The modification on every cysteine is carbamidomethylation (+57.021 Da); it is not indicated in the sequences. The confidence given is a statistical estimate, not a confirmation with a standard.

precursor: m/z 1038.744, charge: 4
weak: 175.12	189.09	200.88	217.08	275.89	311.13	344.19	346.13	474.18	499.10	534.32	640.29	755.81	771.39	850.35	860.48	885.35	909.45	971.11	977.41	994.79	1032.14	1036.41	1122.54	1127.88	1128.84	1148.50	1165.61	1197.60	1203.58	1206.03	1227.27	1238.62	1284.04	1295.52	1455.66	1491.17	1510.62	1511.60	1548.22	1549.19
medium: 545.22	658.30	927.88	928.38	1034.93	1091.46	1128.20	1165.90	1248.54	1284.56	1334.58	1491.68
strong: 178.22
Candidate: TDEQALLSSILAK(+114.04)TASNIIDVSAADSQGMEQHEYMDR
Reliability: 0.99
Close rivals: none
Molecular formula: C172H279N49O66S2
Monoisotopic mass: 4150.9423 Da
Backbone bonds with an ion: 19 of 36
Protein match: Ragulator complex protein LAMTOR1 (LAMTOR1, Q6IAA8)
Protein positions: 48-84
Species: Homo sapiens
Order not fixed by the main ion series: T1-D2, S8-I10, T14-A15, S16-I18, S22-D25, S26-Q27, G28-Q31, H32-D36
Annotated peaks: 175.12: y(1); 189.09: a(2); 217.08: b(2); 346.13: b(3); 474.18: b(4); 545.22: b(5); 640.29: b(6)-H2O; 658.30: b(6); 755.81: y(12)^2; 771.39: b(7); 850.35: y(6); 927.88: y(16)^2; 928.38: y(16)^2 13C; 977.41: y(17)^2; 1032.14: y(27)^3; 1034.93: y(18)^2; 1091.46: y(19)^2; 1127.88: y(30)^3; 1248.54: y(22)^2; 1295.52: y(10); 1334.58: y(24)^2; 1455.66: y(25)^2; 1491.17: y(26)^2; 1491.68: y(26)^2 13C; 1510.62: y(12)

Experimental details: Organism(s): Homo sapiens. Sample conditions: strain: HEK293T; material: cells; genotype: mysterin RING finger mutant (H4014N) overexpression; extract: K-ε-GG ubiquitin remnant peptide enrichment. Proteolytic enzyme: trypsin. Note that the data were acquired on Orbitrap Fusion Lumos with HCD fragmentation.